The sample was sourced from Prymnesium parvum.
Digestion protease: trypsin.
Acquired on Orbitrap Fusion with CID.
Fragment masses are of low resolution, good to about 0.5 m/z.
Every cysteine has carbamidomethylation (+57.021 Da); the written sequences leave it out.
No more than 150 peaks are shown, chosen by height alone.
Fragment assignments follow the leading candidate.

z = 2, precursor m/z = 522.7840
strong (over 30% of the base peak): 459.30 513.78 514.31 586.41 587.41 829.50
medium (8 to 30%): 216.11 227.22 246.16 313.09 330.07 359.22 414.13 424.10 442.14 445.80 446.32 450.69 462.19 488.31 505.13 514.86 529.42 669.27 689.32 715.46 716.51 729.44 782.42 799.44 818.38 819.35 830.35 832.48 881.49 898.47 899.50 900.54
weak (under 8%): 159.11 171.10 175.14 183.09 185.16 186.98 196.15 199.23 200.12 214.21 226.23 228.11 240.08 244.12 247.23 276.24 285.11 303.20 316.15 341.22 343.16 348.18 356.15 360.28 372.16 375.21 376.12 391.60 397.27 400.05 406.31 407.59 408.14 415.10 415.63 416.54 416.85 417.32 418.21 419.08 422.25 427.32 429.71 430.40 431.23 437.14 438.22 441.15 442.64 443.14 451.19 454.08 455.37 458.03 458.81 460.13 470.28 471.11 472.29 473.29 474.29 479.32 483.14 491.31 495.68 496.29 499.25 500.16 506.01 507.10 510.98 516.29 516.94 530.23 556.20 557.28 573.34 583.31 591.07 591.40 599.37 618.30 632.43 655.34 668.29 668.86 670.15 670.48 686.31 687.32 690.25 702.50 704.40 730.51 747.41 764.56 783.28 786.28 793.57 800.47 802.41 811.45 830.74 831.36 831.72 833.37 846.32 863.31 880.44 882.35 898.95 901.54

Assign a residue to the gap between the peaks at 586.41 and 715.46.
The gap equals 129.05 and corresponds to glutamate (E), which has a residue mass of 129.04.

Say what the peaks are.
- b3, 216.11
- y2, 246.16
- b4-NH3, 313.09
- b4, 330.07
- y3, 359.22
- y3 iso1, 360.28
- b5-H2O, 441.15
- b5-NH3, 442.14
- y9++, 450.69
- b5, 459.30
- b5 iso1, 460.13
- p-H2O++, 513.78
- b6, 516.29
- y5, 529.42
- y5 iso1, 530.23
- b7-NH3, 556.20
- b7, 573.34
- y6, 586.41
- y6 iso1, 587.41
- b8-H2O, 668.29
- b8-NH3, 669.27
- b8-NH3 iso1, 670.15
- b8, 686.31
- y7, 715.46
- y7 iso1, 716.51
- b9-NH3, 782.42
- b9-NH3 iso1, 783.28
- b9, 799.44
- b9 iso1, 800.47
- y8-H2O, 811.45
- y8, 829.50
- y8 iso1, 830.35
- b10-H2O, 880.44
- b10-NH3, 881.49
- b10-NH3 iso1, 882.35
- b10, 898.47
- y9, 900.54
- y9 iso1, 901.54

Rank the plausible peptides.
SGANEGGLLVK (99%)

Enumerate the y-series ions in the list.
y2, y3, y5, y6, y7, y8 and y9.

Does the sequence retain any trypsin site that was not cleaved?
Zero.